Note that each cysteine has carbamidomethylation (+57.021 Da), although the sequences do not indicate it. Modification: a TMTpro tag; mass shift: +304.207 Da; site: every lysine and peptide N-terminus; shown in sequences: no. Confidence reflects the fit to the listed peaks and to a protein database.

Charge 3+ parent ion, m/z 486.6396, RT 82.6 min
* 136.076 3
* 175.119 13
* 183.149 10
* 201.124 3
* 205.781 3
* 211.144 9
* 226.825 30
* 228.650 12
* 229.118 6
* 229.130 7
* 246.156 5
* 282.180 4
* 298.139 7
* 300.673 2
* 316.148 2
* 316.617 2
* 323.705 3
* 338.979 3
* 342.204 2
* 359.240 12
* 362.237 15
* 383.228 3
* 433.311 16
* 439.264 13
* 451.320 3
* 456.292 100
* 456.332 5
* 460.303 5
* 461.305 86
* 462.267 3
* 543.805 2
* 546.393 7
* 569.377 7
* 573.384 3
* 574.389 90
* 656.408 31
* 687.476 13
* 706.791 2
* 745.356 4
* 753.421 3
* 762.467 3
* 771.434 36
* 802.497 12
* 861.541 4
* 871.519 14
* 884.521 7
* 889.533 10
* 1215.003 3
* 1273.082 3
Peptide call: GVILDSLPIAR
P(correct): 99%
Next best: none in contention
Precursor mass error: +2.2 ppm
Explained intensity: 87%
Cleavages seen: 10 of 10
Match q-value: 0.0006
Protein: DNA polymerase III subunit epsilon (B9G79_00535, A0A1Z3N3W2)
Neutral mass: 1456.897 Da
Order not shown by the fragments: none
Fragment ions:
y1+	175.119
int. LP-CO	183.149
int. SL	201.124
int. LP	211.144
y4++	228.650
int. LD	229.118
y2-NH3+	229.130
y2+	246.156
int. PIA	282.180
int. LDS-H2O	298.139
int. LDS	316.148
int. ILD	342.204
y3+	359.240
b1+	362.237
a2+	433.311
y4-NH3+	439.264
y4+	456.292
b2+	461.305
a3+	546.393
y5+	569.377
b3+	574.389
y6+	656.408
b4+	687.476
y7-H2O+	753.421
y7+	771.434
b5+	802.497
a6+	861.541
b6-H2O+	871.519
y8+	884.521
b6+	889.533

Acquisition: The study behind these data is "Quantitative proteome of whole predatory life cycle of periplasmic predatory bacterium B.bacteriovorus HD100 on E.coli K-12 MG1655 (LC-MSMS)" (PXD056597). The sample was sourced from Bdellovibrio bacteriovorus HD100. Cell pellets boiled in SDS/DTT, SP3 cleanup, trypsin digestion, TMTpro 18-plex labelling with pooled reference, high-pH reversed-phase prefractionation into 9 pools, nano-LC C18 DDA on Orbitrap with HCD. Digestion: trypsin. Acquisition was done on Orbitrap Fusion Lumos.